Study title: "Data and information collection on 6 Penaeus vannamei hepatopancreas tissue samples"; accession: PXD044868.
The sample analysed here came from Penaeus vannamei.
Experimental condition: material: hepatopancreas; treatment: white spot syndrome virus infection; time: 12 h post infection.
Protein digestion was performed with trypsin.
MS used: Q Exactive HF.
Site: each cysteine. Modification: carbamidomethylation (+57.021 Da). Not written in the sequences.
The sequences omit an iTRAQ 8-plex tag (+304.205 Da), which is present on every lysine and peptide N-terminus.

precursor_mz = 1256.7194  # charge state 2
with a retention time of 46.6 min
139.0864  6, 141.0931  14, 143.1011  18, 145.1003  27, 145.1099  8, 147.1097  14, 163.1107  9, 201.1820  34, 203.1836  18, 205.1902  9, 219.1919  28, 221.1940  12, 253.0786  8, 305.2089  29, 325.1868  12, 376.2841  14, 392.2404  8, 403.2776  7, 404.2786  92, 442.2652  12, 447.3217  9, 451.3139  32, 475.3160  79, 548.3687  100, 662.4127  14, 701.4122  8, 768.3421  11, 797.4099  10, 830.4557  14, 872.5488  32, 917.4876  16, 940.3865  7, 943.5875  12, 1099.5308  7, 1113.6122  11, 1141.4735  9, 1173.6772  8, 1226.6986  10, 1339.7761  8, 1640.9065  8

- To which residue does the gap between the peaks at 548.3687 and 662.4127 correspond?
  The gap equals 114.0440 and corresponds to asparagine (N), which has a residue mass of 114.0429.

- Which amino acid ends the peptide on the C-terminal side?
  Lysine, i.e. K.

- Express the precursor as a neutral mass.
  Result 2511.424 Da; calc: (m/z − 1.00728) × 2.

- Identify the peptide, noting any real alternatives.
  VAPEESPVLLTEAPLNPK, very high

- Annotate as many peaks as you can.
  325.1868: int(PLN), 376.2841: a1, 404.2786: b1, 447.3217: a2, 451.3139: y1, 475.3160: b2, 548.3687: y2, 662.4127: y3, 701.4122: b4, 830.4557: b5, 872.5488: y5, 917.4876: b6, 943.5875: y6, 1113.6122: b8, 1173.6772: y8, 1226.6986: b9, 1339.7761: b10, 1640.9065: b13

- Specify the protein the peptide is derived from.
  Cardiac muscle actin (C7M84_001131, A0A3R7N8I3), residues 452 to 469 (not unique: other genes encoding it, 31).

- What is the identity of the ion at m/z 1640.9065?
  m/z 1640.9065, ion b13, the first 13 residues (VAPEESPVLLTEA), charge 1+.

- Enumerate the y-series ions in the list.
  y1, y2, y3, y5, y6 and y8.